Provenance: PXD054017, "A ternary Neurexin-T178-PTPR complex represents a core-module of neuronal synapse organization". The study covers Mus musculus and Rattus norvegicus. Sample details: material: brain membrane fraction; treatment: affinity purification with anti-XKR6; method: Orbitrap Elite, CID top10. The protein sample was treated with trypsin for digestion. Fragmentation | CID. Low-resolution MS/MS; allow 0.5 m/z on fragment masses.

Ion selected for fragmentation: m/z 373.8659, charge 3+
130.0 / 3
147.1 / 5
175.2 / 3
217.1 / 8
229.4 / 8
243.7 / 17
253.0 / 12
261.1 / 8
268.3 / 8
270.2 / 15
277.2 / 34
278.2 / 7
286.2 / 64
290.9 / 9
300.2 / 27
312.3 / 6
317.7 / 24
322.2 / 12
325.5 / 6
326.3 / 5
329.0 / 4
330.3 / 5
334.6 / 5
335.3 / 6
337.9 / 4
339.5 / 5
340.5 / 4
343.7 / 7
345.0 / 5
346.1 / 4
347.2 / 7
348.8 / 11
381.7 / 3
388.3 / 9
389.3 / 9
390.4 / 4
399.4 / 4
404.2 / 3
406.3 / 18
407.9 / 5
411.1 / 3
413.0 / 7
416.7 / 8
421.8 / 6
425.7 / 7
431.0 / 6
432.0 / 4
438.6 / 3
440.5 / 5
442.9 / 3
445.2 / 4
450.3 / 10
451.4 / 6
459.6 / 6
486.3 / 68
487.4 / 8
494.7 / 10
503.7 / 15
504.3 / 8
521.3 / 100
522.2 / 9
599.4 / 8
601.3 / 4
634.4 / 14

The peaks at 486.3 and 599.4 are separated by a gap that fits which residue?
With a residue mass of 113.1, leucine or isoleucine (L/I) matches the gap of 113.1.

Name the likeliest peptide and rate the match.
  LRSELDQMK, 0.99

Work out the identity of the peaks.
y4 at 521.3; b4 at 486.3; b5^2 at 300.2; y5^2 at 317.7; y3 at 406.3; b4^2 at 243.7; b2 at 270.2; y8^2 at 503.7; y5 at 634.4; b6-H2O^2 at 348.8; y4 iso1 at 522.2; y3-H2O at 388.3; y4^2 at 261.1; y7-H2O^2 at 416.7; b5 at 599.4; y7^2 at 425.7; b7^2 at 421.8; y1 at 147.1

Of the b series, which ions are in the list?
b2, b4, b5 and b7.